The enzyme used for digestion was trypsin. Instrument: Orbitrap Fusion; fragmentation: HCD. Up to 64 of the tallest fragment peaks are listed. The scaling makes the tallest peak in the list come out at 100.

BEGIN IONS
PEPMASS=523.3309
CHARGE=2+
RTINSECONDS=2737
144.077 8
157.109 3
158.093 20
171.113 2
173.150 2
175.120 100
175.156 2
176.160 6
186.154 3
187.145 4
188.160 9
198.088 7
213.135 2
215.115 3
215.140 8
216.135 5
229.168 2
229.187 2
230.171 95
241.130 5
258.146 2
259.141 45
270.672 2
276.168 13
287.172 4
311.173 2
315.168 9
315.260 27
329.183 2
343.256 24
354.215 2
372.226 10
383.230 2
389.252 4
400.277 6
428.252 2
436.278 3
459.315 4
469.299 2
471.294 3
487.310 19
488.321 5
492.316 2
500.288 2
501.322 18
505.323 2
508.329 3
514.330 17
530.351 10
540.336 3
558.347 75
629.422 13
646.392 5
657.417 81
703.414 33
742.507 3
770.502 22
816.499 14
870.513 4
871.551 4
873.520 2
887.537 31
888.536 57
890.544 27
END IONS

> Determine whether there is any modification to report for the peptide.
Yes (a TMT 6/10/11-plex tag on the N-terminus).

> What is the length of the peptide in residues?
8 residues in total.

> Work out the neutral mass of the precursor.
With 1.00728 as the proton mass, (m/z − 1.00728) × 2 = 1044.647 Da.

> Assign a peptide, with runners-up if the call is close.
[+229.1629]-LGSAVITR (prob. 99%)

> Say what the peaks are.
y1	175.120
y2	276.168
y3	389.252
y4	488.321
y6	646.392
y7	703.414
b1	343.256
b2	400.277
b3	487.310
b4	558.347
b5	657.417
b6	770.502
b7	871.551
y1-H2O	157.109
y1-NH3	158.093
y2-NH3	259.141
y3-NH3	372.226
y4-NH3	471.294
b3-H2O	469.299
b4-H2O	540.336
a1	315.260
a3	459.315
a4	530.351
a5	629.422
a6	742.507
prec-H2O²⁺	514.330
internal AV	171.113
internal IT-CO	187.145
internal IT	215.140
internal SAV	258.146
internal GSAV	315.168
cleaved tag	230.171

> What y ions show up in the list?
y1, y2, y3, y4, y6 and y7.

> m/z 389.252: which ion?
The peak at m/z 389.252 is y3: the last 3 residues (ITR), charge 1+.

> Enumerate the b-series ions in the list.
b1, b2, b3, b4, b5, b6 and b7.